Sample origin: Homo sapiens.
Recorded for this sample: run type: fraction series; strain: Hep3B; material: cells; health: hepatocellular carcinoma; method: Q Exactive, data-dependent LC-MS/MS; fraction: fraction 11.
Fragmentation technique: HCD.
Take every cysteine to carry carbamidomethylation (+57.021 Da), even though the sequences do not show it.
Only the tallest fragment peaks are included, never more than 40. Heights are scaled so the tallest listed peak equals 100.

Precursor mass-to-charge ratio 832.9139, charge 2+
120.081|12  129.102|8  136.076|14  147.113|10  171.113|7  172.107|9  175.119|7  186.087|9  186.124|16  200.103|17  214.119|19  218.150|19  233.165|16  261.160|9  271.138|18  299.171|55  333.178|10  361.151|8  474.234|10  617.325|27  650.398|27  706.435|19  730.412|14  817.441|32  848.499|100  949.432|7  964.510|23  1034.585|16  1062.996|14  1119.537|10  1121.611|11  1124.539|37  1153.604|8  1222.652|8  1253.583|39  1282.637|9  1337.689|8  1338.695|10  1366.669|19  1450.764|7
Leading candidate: LGQLECFSLGNLDAK
Confidence: 0.90
Other possibilities: n/a
Modifications: only the fixed ones | Precursor mass error: -6.4 ppm | Intensity explained: 45% | Protein: GDP-mannose 4,6 dehydratase (GMDS, O60547) | Protein's organism: Homo sapiens | Precursor neutral mass: 1663.813 Da
Matched peaks: 147.113 y1; 218.150 y2; 333.178 y3; 617.325 y6; 730.412 y7; 817.441 y8; 964.510 y9; 1124.539 y10; 1253.583 y11; 1366.669 y12; 171.113 b2; 299.171 b3; 129.102 y1-H2O; 186.087 GQ internal; 120.081 imm(F)